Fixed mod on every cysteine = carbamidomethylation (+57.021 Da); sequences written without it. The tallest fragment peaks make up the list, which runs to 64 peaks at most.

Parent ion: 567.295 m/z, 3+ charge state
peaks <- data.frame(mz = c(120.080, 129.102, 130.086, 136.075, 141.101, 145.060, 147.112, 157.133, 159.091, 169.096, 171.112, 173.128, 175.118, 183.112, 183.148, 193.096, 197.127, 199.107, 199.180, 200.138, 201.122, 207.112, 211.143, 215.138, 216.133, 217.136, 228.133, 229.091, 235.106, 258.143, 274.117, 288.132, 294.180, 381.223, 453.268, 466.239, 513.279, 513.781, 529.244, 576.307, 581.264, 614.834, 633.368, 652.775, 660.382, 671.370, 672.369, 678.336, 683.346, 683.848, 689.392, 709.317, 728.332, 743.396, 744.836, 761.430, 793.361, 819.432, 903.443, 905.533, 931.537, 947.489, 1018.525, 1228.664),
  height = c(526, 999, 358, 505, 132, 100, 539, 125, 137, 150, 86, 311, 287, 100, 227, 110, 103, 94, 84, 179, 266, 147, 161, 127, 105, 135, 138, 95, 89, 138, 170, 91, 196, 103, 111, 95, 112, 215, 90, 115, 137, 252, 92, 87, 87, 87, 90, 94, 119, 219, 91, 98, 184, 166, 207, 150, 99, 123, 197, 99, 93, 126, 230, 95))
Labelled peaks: 147.11 [y1], 633.37 [y5], 819.43 [y7], 947.49 [y8], 1018.53 [y9], 1228.66 [y11], 614.83 [y11^2], 145.06 [b2], 129.10 [y1-18], 130.09 [y1-17], 216.13 [a3], 159.09 [imm. W]
Candidate: SGVNNPLAQADWATKK - 90%
Modifications: none; Intensity explained: 29%; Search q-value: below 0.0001; Taxon: Sparus aurata

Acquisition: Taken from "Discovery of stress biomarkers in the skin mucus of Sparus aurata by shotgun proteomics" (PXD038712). Taxon: Sparus aurata. Conditions of this sample: material: skin mucus; treatment: hypoxia. The protein sample was treated with trypsin for digestion. Recorded on Q Exactive.